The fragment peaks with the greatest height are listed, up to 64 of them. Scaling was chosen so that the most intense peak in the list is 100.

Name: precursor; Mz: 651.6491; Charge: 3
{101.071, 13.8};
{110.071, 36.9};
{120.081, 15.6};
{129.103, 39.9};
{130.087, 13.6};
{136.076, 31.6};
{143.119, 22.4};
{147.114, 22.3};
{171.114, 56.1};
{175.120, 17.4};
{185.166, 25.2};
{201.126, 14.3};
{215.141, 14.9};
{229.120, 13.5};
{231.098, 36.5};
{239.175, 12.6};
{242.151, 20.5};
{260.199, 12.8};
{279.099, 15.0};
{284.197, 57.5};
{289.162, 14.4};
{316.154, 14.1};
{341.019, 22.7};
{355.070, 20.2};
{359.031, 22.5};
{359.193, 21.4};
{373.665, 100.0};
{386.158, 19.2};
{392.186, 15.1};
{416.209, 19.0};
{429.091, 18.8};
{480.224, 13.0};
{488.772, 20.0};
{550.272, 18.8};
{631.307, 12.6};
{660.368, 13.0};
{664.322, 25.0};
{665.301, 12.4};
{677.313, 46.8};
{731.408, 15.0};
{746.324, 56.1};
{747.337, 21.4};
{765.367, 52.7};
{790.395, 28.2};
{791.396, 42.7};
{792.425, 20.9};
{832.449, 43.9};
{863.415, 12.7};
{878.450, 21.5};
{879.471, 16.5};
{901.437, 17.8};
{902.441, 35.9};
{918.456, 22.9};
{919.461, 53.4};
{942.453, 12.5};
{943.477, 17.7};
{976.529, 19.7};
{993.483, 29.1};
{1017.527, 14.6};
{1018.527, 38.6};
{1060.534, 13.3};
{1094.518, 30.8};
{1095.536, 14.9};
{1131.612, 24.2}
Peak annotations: y1 = 175.120 | y3 = 289.162 | y5 = 550.272 | y6 = 664.322 | y7 = 765.367 | y8 = 878.450 | y9 = 993.483 | y10 = 1094.518 | b5^2 = 316.154 | b6 = 746.324 | b6^2 = 373.665 | b3-H2O = 386.158 | b8-H2O = 942.453 | int HLND = 480.224 | immonium H = 110.071 | immonium F = 120.081
Best candidate: HEHLNDITN[Deamidated]LTNNFGGR
How sure: high, 99%
Formula: C82H125N27O29 | Calculated mass: 1951.9137 Da | Matched intensity: 29% | Bonds covered: 10 of 16 | Protein: Acetolactate synthase small subunit, mitochondrial (ILV6, P25605) | Protein positions: 219-235 | Organism: Saccharomyces cerevisiae | Precursor neutral mass: 1951.925 Da | Order taken from the database: H1-N5, N13-F14

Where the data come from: In terms of species, the sample is from Saccharomyces cerevisiae. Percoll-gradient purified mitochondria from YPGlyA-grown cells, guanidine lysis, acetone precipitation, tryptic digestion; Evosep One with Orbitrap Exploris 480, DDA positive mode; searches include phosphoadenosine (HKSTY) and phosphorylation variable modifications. Recorded for this sample: material: mitochondria; genotype: fmp40 deletion; method: Orbitrap Exploris 480, DDA positive mode. For digestion, trypsin was used. Precursor fragmentation: HCD.